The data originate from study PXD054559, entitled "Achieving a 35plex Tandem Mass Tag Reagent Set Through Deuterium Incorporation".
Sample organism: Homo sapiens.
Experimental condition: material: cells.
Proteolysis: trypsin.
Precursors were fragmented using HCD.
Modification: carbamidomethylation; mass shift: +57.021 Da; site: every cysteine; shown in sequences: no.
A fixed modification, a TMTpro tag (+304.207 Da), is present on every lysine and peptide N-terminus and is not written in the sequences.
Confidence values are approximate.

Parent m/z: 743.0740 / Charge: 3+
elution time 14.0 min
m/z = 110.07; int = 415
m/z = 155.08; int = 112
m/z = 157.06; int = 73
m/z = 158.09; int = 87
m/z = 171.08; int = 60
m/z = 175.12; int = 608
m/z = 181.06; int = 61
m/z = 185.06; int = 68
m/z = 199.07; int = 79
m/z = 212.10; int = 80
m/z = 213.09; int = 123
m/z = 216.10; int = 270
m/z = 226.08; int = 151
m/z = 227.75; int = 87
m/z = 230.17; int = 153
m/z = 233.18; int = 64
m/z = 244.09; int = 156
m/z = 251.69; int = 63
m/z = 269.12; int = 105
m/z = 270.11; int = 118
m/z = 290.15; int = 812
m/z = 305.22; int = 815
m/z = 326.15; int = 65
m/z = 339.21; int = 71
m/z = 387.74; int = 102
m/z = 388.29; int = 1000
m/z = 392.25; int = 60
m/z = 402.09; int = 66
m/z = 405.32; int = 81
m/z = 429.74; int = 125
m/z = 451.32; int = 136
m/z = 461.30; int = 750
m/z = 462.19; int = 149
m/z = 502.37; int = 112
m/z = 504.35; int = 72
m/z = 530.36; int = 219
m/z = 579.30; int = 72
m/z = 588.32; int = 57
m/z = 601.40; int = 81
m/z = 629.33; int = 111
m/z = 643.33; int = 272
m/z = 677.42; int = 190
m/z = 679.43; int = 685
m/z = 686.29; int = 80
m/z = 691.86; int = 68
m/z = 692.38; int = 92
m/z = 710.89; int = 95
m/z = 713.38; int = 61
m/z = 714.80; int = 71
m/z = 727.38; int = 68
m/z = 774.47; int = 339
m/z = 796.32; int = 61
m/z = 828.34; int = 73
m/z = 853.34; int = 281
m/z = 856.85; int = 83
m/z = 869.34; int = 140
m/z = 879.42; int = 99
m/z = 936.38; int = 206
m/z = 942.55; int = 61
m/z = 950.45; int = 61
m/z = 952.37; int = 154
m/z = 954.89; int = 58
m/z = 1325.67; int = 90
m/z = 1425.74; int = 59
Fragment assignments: y1 (451.32) | y3 (677.42) | y3++ (339.21) | y4 (774.47) | y4++ (387.74) | y6 (942.55) | b5++ (429.74) | b8++ (579.30) | b9++ (643.33) | b10++ (691.86) | b11++ (727.38) | tag ion (305.22)
Putative IDs:
- RGPQDGNQQPAPPEK, 90%
Formula: C83[13C]14H157N25[15N]4O30
Matched intensity: 20%
Taxon: Homo sapiens
Measured neutral mass: 2226.200 Da
Stretches of unproven order: R1-D5, G6-Q8, P13-E14